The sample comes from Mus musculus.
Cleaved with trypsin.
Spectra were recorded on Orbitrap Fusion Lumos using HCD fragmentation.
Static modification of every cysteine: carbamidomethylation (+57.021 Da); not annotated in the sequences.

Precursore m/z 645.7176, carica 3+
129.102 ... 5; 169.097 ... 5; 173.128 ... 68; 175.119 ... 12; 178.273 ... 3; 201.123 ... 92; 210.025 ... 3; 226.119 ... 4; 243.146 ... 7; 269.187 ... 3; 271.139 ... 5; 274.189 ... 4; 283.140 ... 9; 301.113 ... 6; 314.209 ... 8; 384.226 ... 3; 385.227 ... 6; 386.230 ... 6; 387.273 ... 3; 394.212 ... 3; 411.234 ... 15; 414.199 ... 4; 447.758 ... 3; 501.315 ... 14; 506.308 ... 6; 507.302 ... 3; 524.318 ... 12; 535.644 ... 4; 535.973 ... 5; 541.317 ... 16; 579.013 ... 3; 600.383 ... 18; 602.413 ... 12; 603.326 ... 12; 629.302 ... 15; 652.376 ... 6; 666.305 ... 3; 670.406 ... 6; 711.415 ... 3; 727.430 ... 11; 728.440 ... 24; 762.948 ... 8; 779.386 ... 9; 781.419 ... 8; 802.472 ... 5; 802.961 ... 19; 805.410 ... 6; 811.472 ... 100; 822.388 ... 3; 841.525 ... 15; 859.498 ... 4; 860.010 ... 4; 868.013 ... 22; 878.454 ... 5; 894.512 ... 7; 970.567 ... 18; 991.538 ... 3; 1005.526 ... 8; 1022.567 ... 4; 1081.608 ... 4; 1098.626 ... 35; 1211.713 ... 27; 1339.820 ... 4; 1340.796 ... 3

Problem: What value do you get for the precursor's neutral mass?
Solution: 1934.131 Da; that is (m/z − 1.00728) times 3.

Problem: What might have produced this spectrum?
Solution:
  TVIPANKLQELQVNLVR (confidence 0.99)

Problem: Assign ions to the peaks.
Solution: {"169.10": "internal PA", "173.13": "a2", "175.12": "y1", "201.12": "b2", "243.15": "internal NK", "274.19": "y2", "283.14": "internal PAN", "314.21": "b3", "387.27": "y3", "411.23": "internal PANK", "501.32": "y4", "524.32": "internal PANKL", "541.32": "y14+++", "579.01": "y15+++", "600.38": "y5", "652.38": "internal PANKLQ", "670.41": "y11++", "711.42": "y6-NH3", "727.43": "y12++", "728.44": "y6", "762.95": "y13++", "802.47": "y14-H2O++", "802.96": "y14-NH3++", "811.47": "y14++", "841.53": "y7", "859.50": "y15-NH3++", "868.01": "y15++", "970.57": "y8", "1081.61": "y9-NH3", "1098.63": "y9", "1211.71": "y10", "1339.82": "y11"}